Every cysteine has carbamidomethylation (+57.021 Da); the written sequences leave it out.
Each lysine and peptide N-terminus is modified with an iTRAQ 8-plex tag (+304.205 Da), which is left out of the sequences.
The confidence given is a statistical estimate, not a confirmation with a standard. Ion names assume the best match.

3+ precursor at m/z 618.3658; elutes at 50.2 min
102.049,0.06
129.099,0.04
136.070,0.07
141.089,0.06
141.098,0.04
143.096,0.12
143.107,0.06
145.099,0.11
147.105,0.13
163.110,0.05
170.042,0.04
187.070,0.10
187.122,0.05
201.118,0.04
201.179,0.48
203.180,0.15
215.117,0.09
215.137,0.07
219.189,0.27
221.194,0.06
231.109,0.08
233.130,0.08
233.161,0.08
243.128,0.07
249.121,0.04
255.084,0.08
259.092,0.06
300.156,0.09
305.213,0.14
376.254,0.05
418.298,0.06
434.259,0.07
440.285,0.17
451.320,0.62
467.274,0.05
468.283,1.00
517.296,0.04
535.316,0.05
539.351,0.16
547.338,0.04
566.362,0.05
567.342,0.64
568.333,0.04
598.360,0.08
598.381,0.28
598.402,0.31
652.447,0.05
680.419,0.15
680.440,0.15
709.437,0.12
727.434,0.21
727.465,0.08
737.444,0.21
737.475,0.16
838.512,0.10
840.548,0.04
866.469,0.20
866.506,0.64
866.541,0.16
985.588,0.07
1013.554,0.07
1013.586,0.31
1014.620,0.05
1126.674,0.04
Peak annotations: 451.320 (y1 +K) | 598.381 (y2 +F) | 727.434 (y3 +E) | 468.283 (b1 +Y) | 567.342 (b2 +V) | 680.419 (b3 +L) | 737.444 (b4 +G) | 866.506 (b5 +E) | 1013.554 (b6 +F) | 440.285 (a1) | 539.351 (a2) | 187.070 (int. GE) | 300.156 (int. LGE) | 305.213 (tag ion)
Interpretation: YVLGEFLEFK
Confidence: confident
PTMs: only the fixed ones | Elemental formula: C76[13C]14H137N17[15N]2O22 | Mass error: +8.6 ppm | Bond coverage: 9 of 9 | Neutral mass: 1852.076 Da | Order not fixed by the main ion series: none

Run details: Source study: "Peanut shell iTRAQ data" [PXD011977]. The origin of the sample is Arachis hypogaea. Conditions of this sample: run type: fraction series; material: shell; extract: high-pH reversed-phase peptide fraction; itraq channels: mixed treatment conditions. The digest was prepared with trypsin. The peptides were measured on TripleTOF 5600.